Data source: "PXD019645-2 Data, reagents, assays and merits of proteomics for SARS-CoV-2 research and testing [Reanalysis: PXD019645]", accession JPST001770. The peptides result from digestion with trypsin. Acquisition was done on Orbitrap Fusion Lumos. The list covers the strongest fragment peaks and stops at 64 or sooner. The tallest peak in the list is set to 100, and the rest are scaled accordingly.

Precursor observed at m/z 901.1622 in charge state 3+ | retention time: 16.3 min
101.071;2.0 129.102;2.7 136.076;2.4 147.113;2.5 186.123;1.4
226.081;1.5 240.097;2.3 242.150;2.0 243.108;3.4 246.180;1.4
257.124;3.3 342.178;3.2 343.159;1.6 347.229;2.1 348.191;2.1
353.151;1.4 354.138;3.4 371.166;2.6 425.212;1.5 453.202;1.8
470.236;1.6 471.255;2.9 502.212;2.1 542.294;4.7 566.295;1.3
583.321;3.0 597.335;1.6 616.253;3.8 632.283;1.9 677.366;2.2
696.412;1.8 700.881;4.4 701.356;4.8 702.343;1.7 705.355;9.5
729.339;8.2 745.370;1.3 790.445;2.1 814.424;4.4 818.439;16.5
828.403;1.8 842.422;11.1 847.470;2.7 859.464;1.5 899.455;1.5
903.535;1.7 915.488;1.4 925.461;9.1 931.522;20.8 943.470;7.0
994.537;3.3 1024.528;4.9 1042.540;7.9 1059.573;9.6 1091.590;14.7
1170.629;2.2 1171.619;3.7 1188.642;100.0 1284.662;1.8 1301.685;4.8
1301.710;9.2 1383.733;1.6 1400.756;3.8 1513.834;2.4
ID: KDQVAYLIQQNVIPPFC(cam)NLLTVK
ID confidence: 99%
Also possible: none close
Calculated mass: 2700.4673 Da | Precursor mass error: -0.9 ppm | Share of listed intensity explained: 74% | Cleavages seen: 15 of 22 | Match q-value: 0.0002 | Precursor neutral mass: 2700.465 Da | Residues the ladder does not order: K1-V4, Q10-N11, C17-L20
Ions assigned: 101.071 immonium Q; 129.102 y1-H2O; 136.076 immonium Y; 147.113 y1; 242.150 int(IQ); 243.108 int(QN); 246.180 y2; 257.124 int(QQ); 342.178 int(QNV); 343.159 int(DQV); 347.229 y3; 348.191 int(AYL); 371.166 int(QQN); 470.236 int(QQNV); 471.255 b4; 502.212 int(PPFC(cam)); 542.294 b5; 616.253 int(PPFC(cam)N); 632.283 int(PFC(cam)NL); 700.881 b12^2+; 705.355 b6; 729.339 int(PPFC(cam)NL); 745.370 int(PFC(cam)NLL); 790.445 a7; 818.439 b7; 847.470 y7; 931.522 b8; 994.537 y8; 1059.573 b9; 1091.590 y9; 1171.619 y10-NH3; 1188.642 y10; 1284.662 b11-NH3; 1301.685 b11; 1383.733 b12-NH3; 1400.756 b12; 1513.834 b13